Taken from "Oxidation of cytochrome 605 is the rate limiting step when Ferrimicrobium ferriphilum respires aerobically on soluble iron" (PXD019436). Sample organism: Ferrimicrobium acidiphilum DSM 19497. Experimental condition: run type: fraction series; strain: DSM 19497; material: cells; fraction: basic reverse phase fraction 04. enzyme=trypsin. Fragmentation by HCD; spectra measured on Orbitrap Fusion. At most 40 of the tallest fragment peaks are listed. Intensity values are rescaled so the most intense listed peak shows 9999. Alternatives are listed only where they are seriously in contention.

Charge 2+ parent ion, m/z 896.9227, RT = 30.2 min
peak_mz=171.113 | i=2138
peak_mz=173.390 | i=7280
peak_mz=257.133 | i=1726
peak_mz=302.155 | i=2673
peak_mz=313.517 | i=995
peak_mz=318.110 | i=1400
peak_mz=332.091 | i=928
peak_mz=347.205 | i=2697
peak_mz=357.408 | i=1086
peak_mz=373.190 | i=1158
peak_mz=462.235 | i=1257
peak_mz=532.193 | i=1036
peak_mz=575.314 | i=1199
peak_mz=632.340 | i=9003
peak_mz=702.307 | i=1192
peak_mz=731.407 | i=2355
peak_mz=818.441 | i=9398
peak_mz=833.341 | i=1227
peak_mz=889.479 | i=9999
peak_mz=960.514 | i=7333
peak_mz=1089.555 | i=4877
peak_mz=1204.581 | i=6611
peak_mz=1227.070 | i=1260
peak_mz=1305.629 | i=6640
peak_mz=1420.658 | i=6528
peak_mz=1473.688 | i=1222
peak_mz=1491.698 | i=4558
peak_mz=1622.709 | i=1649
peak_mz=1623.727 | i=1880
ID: AVMADTDEAASVGIDATR
Confidence in the match: 0.99
Mods: none
Precursor error: -0.0 ppm
Explained intensity: 80%
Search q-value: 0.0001
Precursor neutral mass: 1791.831 Da
Residues whose order the peaks leave open: A1-V2, A16-R18
Fragment matches: y9 at 889.479; y8 at 818.441; y6 at 632.340; y10 at 960.514; y13 at 1305.629; y12 at 1204.581; y14 at 1420.658; y11 at 1089.555; y15 at 1491.698; y3 at 347.205; b3 at 302.155; y7 at 731.407; b2 at 171.113; y4 at 462.235; b8 at 833.341; y15-H2O at 1473.688; y5 at 575.314; b4 at 373.190